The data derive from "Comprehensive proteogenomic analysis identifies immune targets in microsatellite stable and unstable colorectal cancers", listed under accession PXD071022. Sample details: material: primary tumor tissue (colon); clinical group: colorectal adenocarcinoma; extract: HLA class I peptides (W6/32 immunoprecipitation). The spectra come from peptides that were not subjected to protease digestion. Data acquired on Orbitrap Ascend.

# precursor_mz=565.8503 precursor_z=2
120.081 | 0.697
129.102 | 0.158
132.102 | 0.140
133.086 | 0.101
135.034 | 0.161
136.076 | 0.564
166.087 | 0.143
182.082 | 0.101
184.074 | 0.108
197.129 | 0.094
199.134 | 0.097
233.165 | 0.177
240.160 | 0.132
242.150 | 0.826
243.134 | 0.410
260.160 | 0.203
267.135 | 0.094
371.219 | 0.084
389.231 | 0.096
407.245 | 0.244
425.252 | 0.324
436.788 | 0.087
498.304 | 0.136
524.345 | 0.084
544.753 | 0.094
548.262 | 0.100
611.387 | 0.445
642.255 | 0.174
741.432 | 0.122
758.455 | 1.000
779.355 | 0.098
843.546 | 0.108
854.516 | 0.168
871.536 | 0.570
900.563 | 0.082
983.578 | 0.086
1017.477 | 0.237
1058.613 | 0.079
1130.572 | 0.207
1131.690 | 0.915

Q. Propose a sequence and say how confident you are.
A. KLQQLFIQL, 0.99

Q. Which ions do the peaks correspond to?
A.
| m/z | ion |
|---|---|
| 120.081 | Imm-F |
| 132.102 | y1 |
| 242.150 | y2-18 |
| 243.134 | y2-17 |
| 260.160 | y2 |
| 371.219 | b6-17(2+) |
| 498.304 | b4 |
| 611.387 | b5 |
| 741.432 | b6-17 |
| 758.455 | b6 |
| 843.546 | a7 |
| 854.516 | b7-17 |
| 871.536 | b7 |

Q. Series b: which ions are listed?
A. b4, b5, b6 and b7.

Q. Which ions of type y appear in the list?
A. y1 and y2.

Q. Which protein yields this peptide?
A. Unconventional myosin-Ig (MYO1G, B0I1T2), residues 418 to 426; it is shared, with other genes numbering 1.

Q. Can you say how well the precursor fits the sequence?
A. The mass error is +0.1 ppm, as the calculated m/z is 565.8502.